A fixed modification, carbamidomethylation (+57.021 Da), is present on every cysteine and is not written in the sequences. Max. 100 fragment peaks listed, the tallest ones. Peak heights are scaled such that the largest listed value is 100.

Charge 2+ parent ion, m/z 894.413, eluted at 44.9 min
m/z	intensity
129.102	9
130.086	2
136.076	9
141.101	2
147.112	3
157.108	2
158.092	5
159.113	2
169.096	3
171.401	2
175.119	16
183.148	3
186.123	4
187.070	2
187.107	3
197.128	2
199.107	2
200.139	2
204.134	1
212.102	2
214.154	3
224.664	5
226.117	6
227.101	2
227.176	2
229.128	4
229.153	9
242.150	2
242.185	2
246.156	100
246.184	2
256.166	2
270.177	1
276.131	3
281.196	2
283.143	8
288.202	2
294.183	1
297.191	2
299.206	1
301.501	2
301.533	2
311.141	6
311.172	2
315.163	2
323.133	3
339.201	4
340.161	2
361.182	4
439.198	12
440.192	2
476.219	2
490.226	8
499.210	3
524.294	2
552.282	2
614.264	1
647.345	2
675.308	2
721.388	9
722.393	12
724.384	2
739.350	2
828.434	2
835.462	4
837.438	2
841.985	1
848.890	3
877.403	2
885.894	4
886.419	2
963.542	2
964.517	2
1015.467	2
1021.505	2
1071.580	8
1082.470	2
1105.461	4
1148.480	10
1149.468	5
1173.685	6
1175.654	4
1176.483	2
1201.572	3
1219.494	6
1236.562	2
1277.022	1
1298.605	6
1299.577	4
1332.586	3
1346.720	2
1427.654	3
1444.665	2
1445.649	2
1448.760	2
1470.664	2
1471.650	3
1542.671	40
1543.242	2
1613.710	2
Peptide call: YFQIAPCFRDEDAR, probability 99%
Modified residues: only the fixed ones
Formula: C79H114N22O24S
Calculated mass: 1786.8097 Da
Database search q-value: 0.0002
Protein: Aspartate--tRNA ligase (aspS, A0ABY6I8N6)
Position in protein: 213-226
Precursor neutral mass: 1786.811 Da
Order not shown by the fragments: Y1-F2, A5-D10
Interpreted peaks: {"immonium Y": 136.076, "internal AP-28": 141.101, "y1-18": 157.108, "y1-17": 158.092, "internal AP": 169.096, "y1": 175.119, "internal DA": 187.070, "internal QI-28": 214.154, "y2-17": 229.128, "internal QI": 242.150, "y2": 246.156, "a2": 283.143, "b2": 311.141, "y3": 361.182, "b3": 439.198, "y4": 490.226, "b4": 552.282, "y11^2+": 675.308, "y12^2+": 739.350, "p-17^2+": 885.894, "y9-17": 1148.480, "y10": 1236.562, "b10": 1298.605, "y11-17": 1332.586, "b11": 1427.654, "b12": 1542.671, "b13": 1613.710}

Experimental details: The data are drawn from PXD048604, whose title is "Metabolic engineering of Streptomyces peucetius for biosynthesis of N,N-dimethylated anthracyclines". Origin (species): Streptomyces peucetius subsp. caesius. Digest: trypsin. Instrument = Q Exactive HF; fragmentation = HCD.